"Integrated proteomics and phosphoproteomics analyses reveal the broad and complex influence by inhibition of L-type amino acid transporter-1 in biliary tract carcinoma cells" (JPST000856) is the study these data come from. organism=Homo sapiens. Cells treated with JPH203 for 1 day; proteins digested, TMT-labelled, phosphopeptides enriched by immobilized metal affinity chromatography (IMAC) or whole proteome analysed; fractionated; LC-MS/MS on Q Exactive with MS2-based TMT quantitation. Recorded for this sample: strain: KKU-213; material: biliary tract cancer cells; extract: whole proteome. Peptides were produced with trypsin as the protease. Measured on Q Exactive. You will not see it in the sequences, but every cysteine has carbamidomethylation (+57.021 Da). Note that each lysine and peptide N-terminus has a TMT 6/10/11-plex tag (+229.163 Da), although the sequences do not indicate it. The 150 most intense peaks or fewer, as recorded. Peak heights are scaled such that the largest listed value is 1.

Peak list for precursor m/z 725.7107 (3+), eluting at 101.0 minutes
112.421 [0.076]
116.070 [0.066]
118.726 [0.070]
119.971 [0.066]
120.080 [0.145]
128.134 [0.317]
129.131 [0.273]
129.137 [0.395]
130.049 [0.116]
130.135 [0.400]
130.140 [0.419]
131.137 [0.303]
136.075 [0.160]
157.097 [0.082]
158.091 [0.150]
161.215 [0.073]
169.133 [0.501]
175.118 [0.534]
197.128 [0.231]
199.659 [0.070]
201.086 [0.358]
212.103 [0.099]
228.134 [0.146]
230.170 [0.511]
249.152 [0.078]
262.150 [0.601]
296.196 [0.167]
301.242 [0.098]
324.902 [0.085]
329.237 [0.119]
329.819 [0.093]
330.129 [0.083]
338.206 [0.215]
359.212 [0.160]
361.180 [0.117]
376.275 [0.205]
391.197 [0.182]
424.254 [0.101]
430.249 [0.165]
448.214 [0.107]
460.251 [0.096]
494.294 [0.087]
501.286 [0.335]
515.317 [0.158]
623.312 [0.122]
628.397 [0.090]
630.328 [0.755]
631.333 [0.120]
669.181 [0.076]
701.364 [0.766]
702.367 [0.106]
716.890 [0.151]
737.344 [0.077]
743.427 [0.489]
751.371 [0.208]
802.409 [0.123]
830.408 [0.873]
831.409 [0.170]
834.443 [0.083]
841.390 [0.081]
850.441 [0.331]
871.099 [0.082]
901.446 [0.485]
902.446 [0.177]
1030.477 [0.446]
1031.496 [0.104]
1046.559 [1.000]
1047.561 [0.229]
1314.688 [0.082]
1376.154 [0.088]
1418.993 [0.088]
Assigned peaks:
  175.12 y1 +R
  361.18 y3 +GE
  460.25 y4 +V
  623.31 y5 +Y
  751.37 y6 +Q
  850.44 y7 +V
  1046.56 y9 +PV
  359.21 b1 +E
  430.25 b2 +A
  501.29 b3 +A
  630.33 b4 +E
  701.36 b5 +A
  830.41 b6 +E
  901.45 b7 +A
  1030.48 b8 +E
  158.09 y1-NH3
  802.41 a6
  157.10 int. VG
  169.13 int. VP-CO
  197.13 int. VP
  201.09 int. AE
  228.13 int. VQ
  296.20 int. VPV
  330.13 int. EAE
  391.20 int. VQY
  424.25 int. PVVQ
  136.08 imm. Y
  230.17 cleaved tag
  128.13 tag reporter
  129.13 tag reporter
  129.14 tag reporter
  130.14 tag reporter
  130.14 tag reporter
  131.14 tag reporter
  631.33 b4 M+1
  702.37 b5 M+1
  831.41 b6 M+1
  902.45 b7 M+1
  1047.56 y9 M+1
Assignment: EAAEAEAEVPVVQYVGER 0.99
Mods: only the fixed ones
Precursor error: +2.0 ppm
Share of listed intensity explained: 75%
Backbone bonds with an ion: 15 of 17
From protein: RCC1-like G exchanging factor-like protein (RCC1L, Q96I51)
Position in protein: 37-54
Protein's organism: Homo sapiens
Measured neutral mass: 2174.110 Da